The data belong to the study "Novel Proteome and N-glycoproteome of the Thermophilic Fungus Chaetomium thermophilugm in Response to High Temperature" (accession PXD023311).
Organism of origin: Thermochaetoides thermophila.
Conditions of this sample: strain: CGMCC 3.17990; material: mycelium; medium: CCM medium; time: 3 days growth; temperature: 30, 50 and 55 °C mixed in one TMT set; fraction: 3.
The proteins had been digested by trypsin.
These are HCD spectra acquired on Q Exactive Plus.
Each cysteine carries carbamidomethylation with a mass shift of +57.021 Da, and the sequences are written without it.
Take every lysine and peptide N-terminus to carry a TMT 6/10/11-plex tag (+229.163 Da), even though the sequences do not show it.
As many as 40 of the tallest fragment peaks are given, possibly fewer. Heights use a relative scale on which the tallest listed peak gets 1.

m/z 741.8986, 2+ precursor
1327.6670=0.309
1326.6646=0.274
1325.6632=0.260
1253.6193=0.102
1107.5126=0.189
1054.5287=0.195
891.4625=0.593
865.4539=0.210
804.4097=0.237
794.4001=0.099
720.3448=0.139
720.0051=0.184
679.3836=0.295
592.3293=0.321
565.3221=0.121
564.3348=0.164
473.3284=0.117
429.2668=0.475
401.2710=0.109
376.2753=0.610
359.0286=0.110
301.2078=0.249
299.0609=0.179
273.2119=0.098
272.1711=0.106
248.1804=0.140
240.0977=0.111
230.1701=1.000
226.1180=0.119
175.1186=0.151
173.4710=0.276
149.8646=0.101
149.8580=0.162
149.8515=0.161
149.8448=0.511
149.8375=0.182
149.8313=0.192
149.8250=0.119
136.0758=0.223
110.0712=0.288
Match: AQYPDSTDK
Chance of being right: 99%
Mods: only the fixed ones; Molecular formula: C59[13C]8H105N13[15N]2O22; Precursor error: +4.0 ppm; Share of listed intensity explained: 50%; Bond coverage: 5 of 8; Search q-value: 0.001; Observed mass: 1481.783 Da; Stretches of unproven order: P4-D5, S6-D8
Assignments:
- whole tag, 230.1701
- y1, 376.2753
- y6, 891.4625
- b2, 429.2668
- b3, 592.3293
- y4, 679.3836
- b1, 301.2078
- b5, 804.4097
- imm Y, 136.0758
- y7, 1054.5287
- b8, 1107.5126
- a3, 564.3348
- a2, 401.2710
- a1, 273.2119